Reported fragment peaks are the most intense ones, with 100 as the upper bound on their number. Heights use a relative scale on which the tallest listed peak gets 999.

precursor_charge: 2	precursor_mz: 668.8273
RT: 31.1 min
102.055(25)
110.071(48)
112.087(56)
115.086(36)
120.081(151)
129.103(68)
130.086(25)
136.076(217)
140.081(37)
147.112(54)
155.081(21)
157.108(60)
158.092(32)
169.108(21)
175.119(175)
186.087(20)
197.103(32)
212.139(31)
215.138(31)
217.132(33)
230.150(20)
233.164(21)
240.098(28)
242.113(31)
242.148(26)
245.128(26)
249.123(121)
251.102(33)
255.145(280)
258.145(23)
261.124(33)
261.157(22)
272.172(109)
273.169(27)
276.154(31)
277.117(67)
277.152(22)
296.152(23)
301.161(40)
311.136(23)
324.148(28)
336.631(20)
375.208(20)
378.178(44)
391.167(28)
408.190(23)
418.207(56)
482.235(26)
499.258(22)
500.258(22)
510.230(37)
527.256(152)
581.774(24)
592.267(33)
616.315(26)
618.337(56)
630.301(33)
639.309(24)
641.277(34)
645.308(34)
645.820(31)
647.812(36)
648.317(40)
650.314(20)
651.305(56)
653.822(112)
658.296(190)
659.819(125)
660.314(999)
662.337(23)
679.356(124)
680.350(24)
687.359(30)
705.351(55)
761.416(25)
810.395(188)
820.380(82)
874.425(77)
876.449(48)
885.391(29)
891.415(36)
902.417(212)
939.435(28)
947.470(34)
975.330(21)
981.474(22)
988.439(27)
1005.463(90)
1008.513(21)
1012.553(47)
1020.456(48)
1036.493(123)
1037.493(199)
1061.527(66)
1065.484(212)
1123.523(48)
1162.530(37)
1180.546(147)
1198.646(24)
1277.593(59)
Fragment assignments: y1 +R (175.119), y2 +P (272.172), y5 +PFY (679.356), y6 +M (810.395), y7 +E (939.435), y8 +P (1036.493), y9 +S (1123.523), y10 +G (1180.546), b3 +RGS (301.161), b5 +PE (527.256), b6 +M (658.296), b7²⁺ +P (378.178), b8 +F (902.417), b9 +Y (1065.484), b10 +P (1162.530), b10²⁺ (581.774), y1-H2O (157.108), y1-NH3 (158.092), y2-NH3 (255.145), y3-NH3 (418.207), y5-NH3 (662.337), b2-NH3 (197.103), b5-NH3 (510.230), b6-NH3 (641.277), b8-NH3 (885.391), a3 (273.169), a5 (499.258), a6 (630.301), a8 (874.425), precursor-H2O²⁺ (659.819), precursor-NH3²⁺ (660.314), internal PF-CO (217.132), internal GSP (242.113), internal PF (245.128), internal YP (261.124), internal PFY (408.190), imm(E) (102.055), imm(R-NH3) (112.087), imm(F) (120.081), imm(Y) (136.076)
Candidates:
1. RGSPEMPFYPR [confident]
Modified residues: none
Precursor mass error: +0.5 ppm
Backbone bonds with an ion: 10 of 10
Order not fixed by the main ion series: none

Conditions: Sample details: run type: standard. Precursor fragmentation: HCD. No biological sample was used; the peptides were synthesised.